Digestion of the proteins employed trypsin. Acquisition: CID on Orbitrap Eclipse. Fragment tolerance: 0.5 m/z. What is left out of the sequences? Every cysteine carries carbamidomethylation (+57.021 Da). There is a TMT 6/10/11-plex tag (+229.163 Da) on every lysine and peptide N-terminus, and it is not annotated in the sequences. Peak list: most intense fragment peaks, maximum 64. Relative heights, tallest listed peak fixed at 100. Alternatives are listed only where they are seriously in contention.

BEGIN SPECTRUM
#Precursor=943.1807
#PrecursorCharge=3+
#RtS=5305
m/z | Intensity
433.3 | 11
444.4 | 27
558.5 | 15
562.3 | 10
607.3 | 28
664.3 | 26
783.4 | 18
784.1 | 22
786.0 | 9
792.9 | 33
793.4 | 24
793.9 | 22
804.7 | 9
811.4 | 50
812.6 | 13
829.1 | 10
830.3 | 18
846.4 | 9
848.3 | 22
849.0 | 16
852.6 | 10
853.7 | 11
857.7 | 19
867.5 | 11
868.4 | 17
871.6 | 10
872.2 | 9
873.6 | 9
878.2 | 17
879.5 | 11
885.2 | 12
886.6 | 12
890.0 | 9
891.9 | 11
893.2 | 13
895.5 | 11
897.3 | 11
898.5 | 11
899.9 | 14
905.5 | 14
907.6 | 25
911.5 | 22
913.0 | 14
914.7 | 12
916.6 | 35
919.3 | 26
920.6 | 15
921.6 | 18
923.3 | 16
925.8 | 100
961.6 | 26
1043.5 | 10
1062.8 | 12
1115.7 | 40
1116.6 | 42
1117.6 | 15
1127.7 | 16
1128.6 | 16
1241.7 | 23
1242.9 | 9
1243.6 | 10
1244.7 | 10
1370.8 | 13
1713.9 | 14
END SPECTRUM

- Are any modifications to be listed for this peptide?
  None.

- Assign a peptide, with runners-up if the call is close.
  LINDLDTIIENTQPVDELEGK, probability 99%

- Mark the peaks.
  y2	433.3
y8++	558.5
y3	562.3
b12-H2O++	784.1
b12++	792.9
y5	804.7
b6-H2O	895.5
b14++	905.5
y14++	907.6
y6	919.3
y8	1115.7
b8	1127.7
y9	1243.6
y9 M+1	1244.7

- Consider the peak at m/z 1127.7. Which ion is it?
  m/z 1127.7 is identified as b8, representing the first 8 residues (LINDLDTI), charge 1+.

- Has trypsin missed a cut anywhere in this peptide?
  Zero.

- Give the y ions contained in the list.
  y2, y3, y5, y6, y8, y9 and y14.